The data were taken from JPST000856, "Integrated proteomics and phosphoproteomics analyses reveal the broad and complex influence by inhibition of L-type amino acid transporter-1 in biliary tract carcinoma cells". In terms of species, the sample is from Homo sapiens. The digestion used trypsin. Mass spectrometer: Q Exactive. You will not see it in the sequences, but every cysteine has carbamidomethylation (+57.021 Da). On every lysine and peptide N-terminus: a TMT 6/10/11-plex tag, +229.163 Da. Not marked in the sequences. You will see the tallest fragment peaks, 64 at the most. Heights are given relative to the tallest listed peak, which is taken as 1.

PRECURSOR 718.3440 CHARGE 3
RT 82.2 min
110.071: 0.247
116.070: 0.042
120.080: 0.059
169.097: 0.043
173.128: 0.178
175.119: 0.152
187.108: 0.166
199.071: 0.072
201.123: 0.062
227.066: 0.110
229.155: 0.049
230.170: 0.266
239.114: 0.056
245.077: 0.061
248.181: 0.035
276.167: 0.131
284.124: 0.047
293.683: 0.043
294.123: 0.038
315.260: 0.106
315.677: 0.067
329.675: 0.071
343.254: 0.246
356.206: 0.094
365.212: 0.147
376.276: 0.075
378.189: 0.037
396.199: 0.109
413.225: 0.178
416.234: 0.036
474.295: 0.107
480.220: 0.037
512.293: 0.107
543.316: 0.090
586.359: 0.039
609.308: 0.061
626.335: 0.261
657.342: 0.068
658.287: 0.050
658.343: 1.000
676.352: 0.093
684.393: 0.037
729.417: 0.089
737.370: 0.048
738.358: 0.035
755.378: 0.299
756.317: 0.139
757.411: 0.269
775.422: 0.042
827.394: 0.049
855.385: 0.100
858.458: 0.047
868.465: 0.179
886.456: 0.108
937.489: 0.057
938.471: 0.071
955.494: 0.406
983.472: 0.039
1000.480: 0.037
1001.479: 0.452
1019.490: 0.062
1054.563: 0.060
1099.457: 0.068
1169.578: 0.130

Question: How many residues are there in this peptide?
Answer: Peptide length = 16 residues.

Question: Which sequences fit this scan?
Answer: LMS[+79.9663]DVEDVSLENVHTR, probability 99%

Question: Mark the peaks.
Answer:
y1 175.119
y2 276.167
y3 413.225
y4 512.293
y5 626.335
y6 755.378
y6²⁺ 378.189
y7 868.465
y8 955.494
y9 1054.563
b1 343.254
b2 474.295
b4 756.317
b5 855.385
b7 1099.457
y3-NH3 396.199
y5-NH3 609.308
y6-H2O 737.370
y6-NH3 738.358
y8-H2O 937.489
y8-NH3 938.471
b3-H3PO4 543.316
b4-H3PO4 658.343
b5-H3PO4 757.411
b6-H3PO4 886.456
b7-H3PO4 1001.479
a1 315.260
a5 827.394
int. VS-H2O 169.097
int. SL-CO 173.128
int. VS 187.108
int. SL 201.123
int. ED-H2O 227.066
int. HT 239.114
int. ED 245.077
int. ENVH 480.220
imm. H 110.071
tag ion 230.170